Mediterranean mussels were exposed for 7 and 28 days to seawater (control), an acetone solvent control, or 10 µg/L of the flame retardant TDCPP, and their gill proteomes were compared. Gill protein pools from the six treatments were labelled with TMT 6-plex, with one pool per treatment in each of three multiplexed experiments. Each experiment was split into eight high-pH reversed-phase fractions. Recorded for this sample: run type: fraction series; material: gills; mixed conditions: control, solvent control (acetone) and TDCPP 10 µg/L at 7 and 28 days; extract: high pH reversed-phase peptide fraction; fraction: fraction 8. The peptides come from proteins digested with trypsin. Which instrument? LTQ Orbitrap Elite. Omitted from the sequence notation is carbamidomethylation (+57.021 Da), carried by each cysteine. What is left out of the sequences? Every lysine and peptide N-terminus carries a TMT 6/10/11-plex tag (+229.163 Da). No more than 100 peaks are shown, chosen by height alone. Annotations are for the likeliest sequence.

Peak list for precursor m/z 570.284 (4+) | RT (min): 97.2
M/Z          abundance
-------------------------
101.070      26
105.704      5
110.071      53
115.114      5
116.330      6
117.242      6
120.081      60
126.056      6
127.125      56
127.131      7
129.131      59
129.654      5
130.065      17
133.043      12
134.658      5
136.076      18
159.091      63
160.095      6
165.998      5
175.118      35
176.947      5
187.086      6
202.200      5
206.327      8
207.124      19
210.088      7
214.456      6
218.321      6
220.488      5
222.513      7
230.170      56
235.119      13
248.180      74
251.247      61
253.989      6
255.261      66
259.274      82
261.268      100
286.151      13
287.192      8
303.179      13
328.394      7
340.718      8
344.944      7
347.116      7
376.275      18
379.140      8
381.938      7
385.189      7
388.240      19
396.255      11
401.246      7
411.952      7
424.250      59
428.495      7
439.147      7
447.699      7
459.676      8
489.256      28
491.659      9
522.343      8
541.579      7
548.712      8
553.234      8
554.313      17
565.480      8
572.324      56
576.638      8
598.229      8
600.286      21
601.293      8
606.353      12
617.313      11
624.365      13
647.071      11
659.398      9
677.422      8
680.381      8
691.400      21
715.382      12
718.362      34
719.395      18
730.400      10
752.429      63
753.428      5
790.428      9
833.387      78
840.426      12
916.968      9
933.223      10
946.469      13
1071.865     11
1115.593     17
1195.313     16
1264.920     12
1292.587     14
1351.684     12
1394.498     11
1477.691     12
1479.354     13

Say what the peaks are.
y1 +R (175.12), y2 +Q (303.18), y3 +W (489.26), y4 +Q (617.31), y5 +T (718.36), y6 +D (833.39), y7 +I (946.47), y9 +CW (1292.59), b1 +G (287.19), b2 +H (424.25), b4 +LS (624.37), b5 +Q (752.43), y2-NH3 (286.15), y4-NH3 (600.29), b4-H2O (606.35), a2 (396.26), immonium Q (101.07), immonium H (110.07), immonium C(cam) (133.04), immonium W (159.09), cleaved tag (230.17), reporter (127.13), reporter (127.13), reporter (129.13), immonium W M+1 (160.10), y4-NH3 M+1 (601.29), b5 M+1 (753.43)

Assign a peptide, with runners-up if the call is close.
GHLSQPHCWIDTQWQR
Confidence: firm
Next best: none in contention

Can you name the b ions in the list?
b1, b2, b4 and b5.

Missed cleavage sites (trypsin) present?
Missed sites: 0.

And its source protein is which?
Uncharacterized protein (MGAL_10B091031, A0A8B6BW23), residues 68 to 83.